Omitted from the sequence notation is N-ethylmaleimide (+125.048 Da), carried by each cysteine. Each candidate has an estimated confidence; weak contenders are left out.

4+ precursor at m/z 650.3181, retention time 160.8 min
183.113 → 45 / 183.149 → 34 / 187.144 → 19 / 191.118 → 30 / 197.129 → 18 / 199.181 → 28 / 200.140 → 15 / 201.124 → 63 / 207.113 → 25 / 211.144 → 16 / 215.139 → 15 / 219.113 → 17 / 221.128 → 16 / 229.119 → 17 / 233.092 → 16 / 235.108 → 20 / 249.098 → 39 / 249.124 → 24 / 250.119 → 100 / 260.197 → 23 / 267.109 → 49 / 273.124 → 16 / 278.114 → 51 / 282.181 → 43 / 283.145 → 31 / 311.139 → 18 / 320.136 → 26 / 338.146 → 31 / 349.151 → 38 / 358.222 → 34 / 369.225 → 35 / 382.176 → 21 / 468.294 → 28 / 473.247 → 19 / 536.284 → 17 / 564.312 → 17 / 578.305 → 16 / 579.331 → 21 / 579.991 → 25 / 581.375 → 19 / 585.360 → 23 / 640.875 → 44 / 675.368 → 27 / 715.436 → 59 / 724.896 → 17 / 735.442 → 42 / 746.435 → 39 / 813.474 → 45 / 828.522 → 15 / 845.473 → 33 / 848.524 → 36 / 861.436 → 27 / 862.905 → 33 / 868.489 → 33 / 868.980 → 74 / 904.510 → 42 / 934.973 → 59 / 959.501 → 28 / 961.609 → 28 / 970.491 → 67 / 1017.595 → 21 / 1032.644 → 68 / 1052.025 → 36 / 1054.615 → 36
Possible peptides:
1) NYAFYAFGTDHQEPELPTIEKK - 90%
Calculated mass: 2597.2438 Da; Mass error: -0.2 ppm; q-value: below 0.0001; From protein: TEP1-F (Tep4, M9PDR0); Taxon: Drosophila melanogaster; Order not shown by the fragments: N1-Y2, G8-D10, H11-E13, P14-E15, P17-K22
Labelled peaks:
183.113 → 45 ? / 183.149 → 34 ? / 187.144 → 19 ? / 191.118 → 30 ? / 197.129 → 18 ? / 199.181 → 28 ? / 200.140 → 15 ? / 201.124 → 63 ? / 207.113 → 25 ? / 211.144 → 16 ? / 215.139 → 15 ? / 219.113 → 17 ? / 221.128 → 16 ? / 229.119 → 17 ? / 233.092 → 16 ? / 235.108 → 20 ? / 249.098 → 39 ? / 249.124 → 24 ? / 250.119 → 100 a2 / 260.197 → 23 ? / 267.109 → 49 ? / 273.124 → 16 ? / 278.114 → 51 b2 / 282.181 → 43 ? / 283.145 → 31 ? / 311.139 → 18 ? / 320.136 → 26 ? / 338.146 → 31 ? / 349.151 → 38 b3 / 358.222 → 34 y6++ / 369.225 → 35 ? / 382.176 → 21 YAF internal / 468.294 → 28 ? / 473.247 → 19 ? / 536.284 → 17 ? / 564.312 → 17 ? / 578.305 → 16 ? / 579.331 → 21 ? / 579.991 → 25 ? / 581.375 → 19 ? / 585.360 → 23 ? / 640.875 → 44 ? / 675.368 → 27 ? / 715.436 → 59 y6 / 724.896 → 17 y12++ / 735.442 → 42 ? / 746.435 → 39 ? / 813.474 → 45 ? / 828.522 → 15 y7 / 845.473 → 33 ? / 848.524 → 36 ? / 861.436 → 27 y15++ / 862.905 → 33 ? / 868.489 → 33 ? / 868.980 → 74 ? / 904.510 → 42 ? / 934.973 → 59 y16++ / 959.501 → 28 ? / 961.609 → 28 ? / 970.491 → 67 y17++ / 1017.595 → 21 ? / 1032.644 → 68 ? / 1052.025 → 36 y18++ / 1054.615 → 36 y9
Probable second peptide in the scan: EHALLAFTLGVK, charge 2, m/z 649.88; its peaks: b2 267.109, b3 338.146, b5 564.312, y7 735.442, y8 848.524, y9 961.609, y10 1032.644

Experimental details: In terms of species, the sample is from Drosophila melanogaster. The sample: strain: S2R+; material: cells; genotype: control knockdown (lacZ dsRNA). Digestion enzyme: trypsin. The peptide ions were fragmented by HCD; the mass spectrometer was Q Exactive Plus.